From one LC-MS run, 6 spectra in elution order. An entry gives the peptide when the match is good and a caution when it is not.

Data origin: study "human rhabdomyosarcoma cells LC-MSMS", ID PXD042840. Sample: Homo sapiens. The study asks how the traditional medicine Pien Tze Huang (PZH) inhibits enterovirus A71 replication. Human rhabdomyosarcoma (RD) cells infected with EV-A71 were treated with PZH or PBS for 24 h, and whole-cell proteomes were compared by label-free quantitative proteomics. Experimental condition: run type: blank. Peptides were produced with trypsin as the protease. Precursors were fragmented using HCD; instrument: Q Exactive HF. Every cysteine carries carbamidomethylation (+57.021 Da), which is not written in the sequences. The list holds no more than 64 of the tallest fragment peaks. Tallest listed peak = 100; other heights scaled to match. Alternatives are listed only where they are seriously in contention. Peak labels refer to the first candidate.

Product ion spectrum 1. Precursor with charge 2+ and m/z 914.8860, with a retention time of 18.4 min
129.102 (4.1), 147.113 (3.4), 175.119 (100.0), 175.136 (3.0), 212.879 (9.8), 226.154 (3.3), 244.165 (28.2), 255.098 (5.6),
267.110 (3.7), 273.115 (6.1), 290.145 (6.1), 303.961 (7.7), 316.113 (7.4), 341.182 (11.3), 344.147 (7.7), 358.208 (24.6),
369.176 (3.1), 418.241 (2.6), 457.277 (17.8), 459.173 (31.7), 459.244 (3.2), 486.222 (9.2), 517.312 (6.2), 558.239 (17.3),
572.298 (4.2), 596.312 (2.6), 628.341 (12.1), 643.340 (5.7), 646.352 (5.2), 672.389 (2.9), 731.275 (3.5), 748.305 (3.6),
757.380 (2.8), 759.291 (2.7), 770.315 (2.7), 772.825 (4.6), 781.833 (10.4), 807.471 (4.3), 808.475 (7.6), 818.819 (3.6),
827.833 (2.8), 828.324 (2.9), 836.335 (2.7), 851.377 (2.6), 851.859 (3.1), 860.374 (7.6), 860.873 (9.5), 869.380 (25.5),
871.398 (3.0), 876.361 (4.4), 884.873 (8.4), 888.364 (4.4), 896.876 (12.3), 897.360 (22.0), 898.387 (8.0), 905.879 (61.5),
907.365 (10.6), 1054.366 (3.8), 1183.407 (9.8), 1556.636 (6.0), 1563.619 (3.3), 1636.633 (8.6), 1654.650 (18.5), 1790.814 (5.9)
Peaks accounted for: none
Candidate sequences: no reliable match

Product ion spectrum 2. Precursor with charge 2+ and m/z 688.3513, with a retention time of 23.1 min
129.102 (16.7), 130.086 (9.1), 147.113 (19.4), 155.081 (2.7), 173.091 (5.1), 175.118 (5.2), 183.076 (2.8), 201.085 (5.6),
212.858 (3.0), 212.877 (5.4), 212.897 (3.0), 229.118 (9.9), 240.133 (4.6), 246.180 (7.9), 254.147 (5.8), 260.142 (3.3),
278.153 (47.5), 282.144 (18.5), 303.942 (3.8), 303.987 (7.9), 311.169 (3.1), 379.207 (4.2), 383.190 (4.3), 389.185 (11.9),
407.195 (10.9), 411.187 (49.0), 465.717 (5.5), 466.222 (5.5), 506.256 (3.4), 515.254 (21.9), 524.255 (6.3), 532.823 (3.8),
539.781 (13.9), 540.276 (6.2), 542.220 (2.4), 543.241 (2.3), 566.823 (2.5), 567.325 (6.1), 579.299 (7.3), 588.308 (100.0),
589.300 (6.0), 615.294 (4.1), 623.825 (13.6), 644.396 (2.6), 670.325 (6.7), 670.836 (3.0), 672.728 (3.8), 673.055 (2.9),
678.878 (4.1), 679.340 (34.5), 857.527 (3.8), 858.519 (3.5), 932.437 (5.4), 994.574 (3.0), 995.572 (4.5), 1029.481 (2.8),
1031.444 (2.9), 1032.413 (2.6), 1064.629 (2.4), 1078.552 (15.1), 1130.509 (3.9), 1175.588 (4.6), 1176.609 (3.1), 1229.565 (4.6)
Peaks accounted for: y1 (147.11), y2 (246.18), y9 (1078.55), y9 2+ (539.78), y10 2+ (588.31), y11 2+ (623.83), b2 (201.09), b9 (1031.44), b10 (1130.51), b11 (1229.57), b11 2+ (615.29), y1-H2O (129.10), y1-NH3 (130.09), y10-H2O 2+ (579.30), b2-H2O (183.08), a2 (173.09), p-H2O 2+ (679.34), int MEK (389.19)
Candidate sequences:
  EAPPMEKPEVVK, carrying a sodium ion in place of a proton (+21.982 Da) at an undetermined site: 0.90

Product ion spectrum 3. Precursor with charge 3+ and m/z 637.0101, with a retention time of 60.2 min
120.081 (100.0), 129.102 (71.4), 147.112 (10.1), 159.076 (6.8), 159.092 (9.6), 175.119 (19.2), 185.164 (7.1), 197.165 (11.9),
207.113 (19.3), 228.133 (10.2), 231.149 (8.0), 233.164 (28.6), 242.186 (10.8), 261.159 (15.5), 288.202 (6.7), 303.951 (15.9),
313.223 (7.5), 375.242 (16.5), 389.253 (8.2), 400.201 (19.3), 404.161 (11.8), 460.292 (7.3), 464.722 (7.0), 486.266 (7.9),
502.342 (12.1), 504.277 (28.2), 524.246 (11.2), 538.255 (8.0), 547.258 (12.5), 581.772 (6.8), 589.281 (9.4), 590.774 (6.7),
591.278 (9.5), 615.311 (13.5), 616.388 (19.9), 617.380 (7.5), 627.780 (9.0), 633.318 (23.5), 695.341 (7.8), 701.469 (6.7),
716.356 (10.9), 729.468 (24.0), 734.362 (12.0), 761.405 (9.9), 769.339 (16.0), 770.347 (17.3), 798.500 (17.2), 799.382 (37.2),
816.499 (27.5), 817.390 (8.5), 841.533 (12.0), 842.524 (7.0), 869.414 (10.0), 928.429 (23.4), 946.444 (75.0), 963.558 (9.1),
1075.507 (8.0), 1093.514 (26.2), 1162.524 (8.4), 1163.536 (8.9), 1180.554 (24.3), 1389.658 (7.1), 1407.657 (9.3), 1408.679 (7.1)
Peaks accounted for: y1 (175.12), y2 (288.20), y3 (375.24), y4 (504.28), y5 (633.32), y6 (734.36), y7 (817.39), y8 (946.44), y9 (1093.51), y9 2+ (547.26), y10 (1180.55), y10 2+ (590.77), y13 (1407.66), b2 (242.19), b3 (389.25), b4 (502.34), b6 (616.39), b7 (729.47), b8 (816.50), b9 (963.56), y4-H2O (486.27), y5-H2O (615.31), y6-H2O (716.36), y7-H2O (799.38), y7-H2O 2+ (400.20), y8-H2O (928.43), y8-H2O 2+ (464.72), y9-H2O (1075.51), y9-H2O 2+ (538.26), y10-H2O (1162.52), y10-NH3 (1163.54), y10-H2O 2+ (581.77), y13-H2O (1389.66), y13-H2O 2+ (695.34), b8-H2O (798.50), a7 (701.47), int IGG (228.13), int LF-CO (233.16), int LF (261.16), Imm-F (120.08), y10 2+ 13C (591.28)
Candidate sequences:
  KLFIGGLSFET[Dehydrated]TEESLR: 0.55
  KLFIGGLSFETT[Dehydrated]EESLR: 0.25
  KLFIGGLSFE[Dehydrated]TTEESLR: 0.10

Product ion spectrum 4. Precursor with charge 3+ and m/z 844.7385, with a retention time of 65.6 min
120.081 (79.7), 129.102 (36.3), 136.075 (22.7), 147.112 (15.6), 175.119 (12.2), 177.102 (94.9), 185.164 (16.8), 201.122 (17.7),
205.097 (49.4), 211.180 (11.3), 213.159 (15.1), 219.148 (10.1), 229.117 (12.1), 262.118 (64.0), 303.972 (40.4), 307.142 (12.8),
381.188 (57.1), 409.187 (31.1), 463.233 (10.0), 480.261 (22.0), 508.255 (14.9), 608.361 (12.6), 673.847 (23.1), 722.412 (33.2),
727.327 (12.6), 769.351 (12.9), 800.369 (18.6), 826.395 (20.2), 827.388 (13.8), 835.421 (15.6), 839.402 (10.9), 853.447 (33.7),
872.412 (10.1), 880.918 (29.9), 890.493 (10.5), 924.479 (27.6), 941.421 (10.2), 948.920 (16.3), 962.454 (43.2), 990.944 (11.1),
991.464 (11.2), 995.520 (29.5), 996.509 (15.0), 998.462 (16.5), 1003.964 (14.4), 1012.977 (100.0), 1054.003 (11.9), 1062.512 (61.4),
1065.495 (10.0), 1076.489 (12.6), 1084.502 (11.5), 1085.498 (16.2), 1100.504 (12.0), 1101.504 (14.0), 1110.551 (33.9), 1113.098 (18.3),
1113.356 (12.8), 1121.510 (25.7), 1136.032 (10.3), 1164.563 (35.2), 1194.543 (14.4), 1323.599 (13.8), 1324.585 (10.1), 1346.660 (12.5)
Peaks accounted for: y1 (147.11), y5 (608.36), y6 (722.41), y7 (853.45), y8 (924.48), y9 (995.52), y10 (1110.55), y16 2+ (880.92), y17 2+ (962.45), y18 2+ (1012.98), y19 2+ (1062.51), y20 2+ (1136.03), y21 2+ (1164.56), b2 (205.10), b3 (262.12), b4 (409.19), b5 (508.26), b11 (1194.54), b12 (1323.60), b20 2+ (1076.49), y1-H2O (129.10), y16-NH3 2+ (872.41), y18-H2O 2+ (1003.96), y19-NH3 2+ (1054.00), a2 (177.10), a5 (480.26), int VT (201.12), int EV (229.12), Imm-F (120.08), Imm-Y (136.08)
Candidate sequences:
  GFGFVTYATVEEVDAAMNARPHK plus a sodium ion in place of a proton (+21.982 Da), site not determined: 0.90

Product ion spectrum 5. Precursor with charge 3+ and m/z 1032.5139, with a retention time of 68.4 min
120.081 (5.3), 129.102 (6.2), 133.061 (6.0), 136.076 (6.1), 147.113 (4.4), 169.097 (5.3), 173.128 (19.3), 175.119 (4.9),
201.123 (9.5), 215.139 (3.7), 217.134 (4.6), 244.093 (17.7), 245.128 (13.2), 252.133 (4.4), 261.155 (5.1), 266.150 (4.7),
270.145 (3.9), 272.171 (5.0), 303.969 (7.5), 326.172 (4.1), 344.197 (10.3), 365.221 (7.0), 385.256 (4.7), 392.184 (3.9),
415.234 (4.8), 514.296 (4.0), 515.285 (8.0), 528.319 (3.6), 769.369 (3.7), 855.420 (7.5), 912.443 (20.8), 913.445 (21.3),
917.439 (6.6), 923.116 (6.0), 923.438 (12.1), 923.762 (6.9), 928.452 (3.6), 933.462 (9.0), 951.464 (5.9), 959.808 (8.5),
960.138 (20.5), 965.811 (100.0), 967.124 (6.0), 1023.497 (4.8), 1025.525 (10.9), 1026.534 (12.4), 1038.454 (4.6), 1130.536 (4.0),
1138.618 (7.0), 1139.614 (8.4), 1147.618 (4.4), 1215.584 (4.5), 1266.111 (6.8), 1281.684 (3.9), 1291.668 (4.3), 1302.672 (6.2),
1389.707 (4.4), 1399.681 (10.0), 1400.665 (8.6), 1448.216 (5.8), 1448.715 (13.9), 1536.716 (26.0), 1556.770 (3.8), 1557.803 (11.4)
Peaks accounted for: y1 (147.11), y2 (261.16), y21 2+ (1130.54), y23 2+ (1215.58), y24 2+ (1266.11), y27 2+ (1399.68), y27 3+ (933.46), y28 2+ (1448.22), y28 3+ (965.81), b2 (201.12), y1-H2O (129.10), a2 (173.13), Imm-F (120.08), y28 2+ 13C (1448.72)
Candidate sequences:
  TVPPAVTGITFLSGGQSEEEASINLNAINK, carrying a calcium ion in place of two protons (+37.947 Da) at an undetermined site: 0.40

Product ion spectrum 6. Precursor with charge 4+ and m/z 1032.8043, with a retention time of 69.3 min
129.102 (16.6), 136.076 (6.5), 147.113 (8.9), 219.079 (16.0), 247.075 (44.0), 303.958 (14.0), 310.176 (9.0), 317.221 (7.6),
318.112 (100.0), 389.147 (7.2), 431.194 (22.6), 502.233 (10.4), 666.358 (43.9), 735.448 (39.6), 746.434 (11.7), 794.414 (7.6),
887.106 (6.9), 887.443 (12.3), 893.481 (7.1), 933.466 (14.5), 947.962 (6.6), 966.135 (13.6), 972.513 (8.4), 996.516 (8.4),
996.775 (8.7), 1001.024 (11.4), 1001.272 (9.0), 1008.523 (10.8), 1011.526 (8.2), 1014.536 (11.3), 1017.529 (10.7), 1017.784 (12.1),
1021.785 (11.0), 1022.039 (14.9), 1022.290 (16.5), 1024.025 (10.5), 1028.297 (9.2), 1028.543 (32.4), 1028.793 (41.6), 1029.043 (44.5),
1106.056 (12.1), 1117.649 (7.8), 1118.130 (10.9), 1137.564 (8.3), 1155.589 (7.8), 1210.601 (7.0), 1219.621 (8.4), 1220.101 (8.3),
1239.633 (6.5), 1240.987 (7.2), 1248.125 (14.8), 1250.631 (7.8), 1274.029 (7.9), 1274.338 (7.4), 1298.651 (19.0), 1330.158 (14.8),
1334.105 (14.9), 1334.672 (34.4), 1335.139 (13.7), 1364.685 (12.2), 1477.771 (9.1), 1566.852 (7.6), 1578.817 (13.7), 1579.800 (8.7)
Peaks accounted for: y1 (147.11), y2 (310.18), y12 2+ (735.45), y19 2+ (1117.65), b18 2+ (947.96), b25 2+ (1330.16), b25 3+ (887.11), y1-H2O (129.10), p-H2O 4+ (1028.30), p-NH3 4+ (1028.54), Imm-Y (136.08), b25 3+ 13C (887.44), p-NH3 4+ 13C (1028.79), p-NH3 4+ 13C2 (1029.04)
Candidate sequences:
  KDGNASGTTLLEALDCILPPTRPTDKPLRLPLQDVYK with a sodium ion in place of a proton (+21.982 Da) (unlocalised): 0.40